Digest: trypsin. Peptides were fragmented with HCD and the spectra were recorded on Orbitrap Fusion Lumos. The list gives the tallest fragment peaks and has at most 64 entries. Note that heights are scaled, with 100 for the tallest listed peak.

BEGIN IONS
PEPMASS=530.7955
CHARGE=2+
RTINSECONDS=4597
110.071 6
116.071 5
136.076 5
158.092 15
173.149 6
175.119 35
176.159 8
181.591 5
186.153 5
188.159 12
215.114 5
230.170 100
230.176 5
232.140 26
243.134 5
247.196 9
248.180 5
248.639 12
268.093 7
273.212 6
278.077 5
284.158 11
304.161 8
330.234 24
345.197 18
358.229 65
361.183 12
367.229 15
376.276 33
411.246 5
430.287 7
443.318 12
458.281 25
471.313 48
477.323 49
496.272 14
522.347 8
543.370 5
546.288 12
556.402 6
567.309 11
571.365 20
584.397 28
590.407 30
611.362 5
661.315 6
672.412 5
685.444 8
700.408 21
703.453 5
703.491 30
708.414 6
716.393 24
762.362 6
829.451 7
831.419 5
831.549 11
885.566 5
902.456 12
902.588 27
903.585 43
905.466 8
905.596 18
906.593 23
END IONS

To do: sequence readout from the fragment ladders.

Precursor at m/z 530.7955 and 2+, hence neutral mass 1059.576 Da.

y series (read from the C-terminus; start 19.018, water plus a proton):
y1 175.119: +156.101 = R
y2 232.140: +57.021 = G
y3 361.183: +129.043 = E
y? 716.393: +355.210 = a gap, left open
Step from the last y ion to MH+: 344.19 = D with the terminal +229.16

From the N-terminus, the b series, with one proton (1.007) as its origin:
b1 345.197: +344.190 = D with the terminal +229.16
b2 458.281: +113.084 = L/I
b3 571.365: +113.084 = L/I
b4 700.408: +129.043 = E
b5 829.451: +129.043 = E
What is left from the last b ion to MH+ less water: 213.12 = possibly G + R, or N + V

[TMT6plex]-DLLEEGR is the matched peptide, and its calculated mass is 1059.576 Da. Note that the steps do not separate L from I.

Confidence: firm, 99%
Peak identities: y1-NH3 (158.092), y1 (175.119), y2-NH3 (215.114), cleaved tag (230.170), y2 (232.140), b1 (345.197), y3 (361.183), a2 (430.287), b2 (458.281), a3 (543.370), b3 (571.365), a4 (672.412), b4 (700.408), y6 (716.393), b5 (829.451)
Another precursor seems to contribute: [TMT6plex]-HEAM[Oxidation]ITDLEER (3+), giving y2 (304.161), b2 (496.272), y4 (546.288), b3 (567.309), y5 (661.315), y6 (762.362)